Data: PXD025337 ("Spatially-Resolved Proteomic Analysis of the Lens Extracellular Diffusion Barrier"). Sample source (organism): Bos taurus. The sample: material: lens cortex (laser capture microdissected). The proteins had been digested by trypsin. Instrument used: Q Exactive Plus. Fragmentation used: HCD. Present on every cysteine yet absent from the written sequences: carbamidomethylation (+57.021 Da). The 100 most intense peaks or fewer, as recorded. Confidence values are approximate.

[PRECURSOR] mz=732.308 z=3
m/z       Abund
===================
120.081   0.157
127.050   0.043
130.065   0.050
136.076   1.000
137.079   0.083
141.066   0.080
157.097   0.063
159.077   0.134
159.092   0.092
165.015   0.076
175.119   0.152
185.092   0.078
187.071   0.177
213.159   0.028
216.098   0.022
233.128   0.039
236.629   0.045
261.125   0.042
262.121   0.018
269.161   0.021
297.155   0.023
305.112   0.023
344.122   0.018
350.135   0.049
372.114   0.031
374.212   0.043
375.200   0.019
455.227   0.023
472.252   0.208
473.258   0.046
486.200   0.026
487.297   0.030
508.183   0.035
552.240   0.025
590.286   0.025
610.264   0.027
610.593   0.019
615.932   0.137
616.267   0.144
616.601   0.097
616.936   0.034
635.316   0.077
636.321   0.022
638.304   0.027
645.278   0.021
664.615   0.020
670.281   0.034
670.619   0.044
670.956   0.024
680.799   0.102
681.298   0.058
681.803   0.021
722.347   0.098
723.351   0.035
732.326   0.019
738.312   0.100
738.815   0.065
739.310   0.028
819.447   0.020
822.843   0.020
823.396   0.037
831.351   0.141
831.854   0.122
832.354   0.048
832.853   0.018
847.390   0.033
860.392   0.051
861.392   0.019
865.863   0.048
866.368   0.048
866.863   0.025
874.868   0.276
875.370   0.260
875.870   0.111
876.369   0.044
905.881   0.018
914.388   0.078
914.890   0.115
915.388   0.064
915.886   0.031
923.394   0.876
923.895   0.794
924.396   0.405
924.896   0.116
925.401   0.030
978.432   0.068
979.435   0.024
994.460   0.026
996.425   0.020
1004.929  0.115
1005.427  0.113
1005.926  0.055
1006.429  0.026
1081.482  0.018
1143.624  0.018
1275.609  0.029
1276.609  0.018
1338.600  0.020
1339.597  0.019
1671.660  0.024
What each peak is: 175.119 (y1 +R), 375.200 (y3 +AE), 472.252 (y4 +P), 236.629 (y4^2), 635.316 (y5 +Y), 722.347 (y6 +S), 823.396 (y7 +T), 994.460 (y9 +GN), 1081.482 (y10 +S), 1338.600 (y12 +AW), 738.312 (y13^2 +D(+21.98)), 831.351 (y14^2 +W), 874.868 (y15^2 +S), 923.394 (y16^2 +P), 615.932 (y16^3), 1004.929 (y17^2 +Y), 187.071 (b2 +GE), 350.135 (b3 +Y), 455.227 (y4-17), 822.843 (y14-17^2), 865.863 (y15-18^2), 914.388 (y16-18^2), 914.890 (y16-17^2), 159.077 (a2), 157.097 (internal PS-28), 185.092 (internal PS), 216.098 (internal NT), 233.128 (internal YP-28), 261.125 (internal YP), 508.183 (internal PSWD(+21.98)), 136.076 (Y immonium), 159.092 (W immonium), 137.079 (Y immonium isotope), 473.258 (y4 isotope), 616.267 (y16^3 isotope), 616.601 (y16^3 2nd isotope), 616.936 (y16^3 3rd isotope), 636.321 (y5 isotope), 723.351 (y6 isotope), 738.815 (y13^2 isotope), 831.854 (y14^2 isotope), 832.354 (y14^2 2nd isotope), 832.853 (y14^2 3rd isotope), 866.368 (y15-18^2 isotope), 866.863 (y15-18^2 2nd isotope), 875.370 (y15^2 isotope), 875.870 (y15^2 2nd isotope), 876.369 (y15^2 3rd isotope), 915.388 (y16-17^2 isotope), 915.886 (y16-17^2 2nd isotope), 923.895 (y16^2 isotope), 924.396 (y16^2 2nd isotope), 924.896 (y16^2 3rd isotope), 1005.427 (y17^2 isotope), 1005.926 (y17^2 2nd isotope), 1006.429 (y17^2 3rd isotope), 1339.597 (y12 isotope)
Interpretation: GEYPSWDAWSGNTSYPAER, carrying a sodium ion in place of a proton (+21.982 Da) at an undetermined site
Confidence: 0.90
Protein: Beta-crystallin A4 (CRYBA4, P11842)
Position in protein: 86-104
Taxon: Bos taurus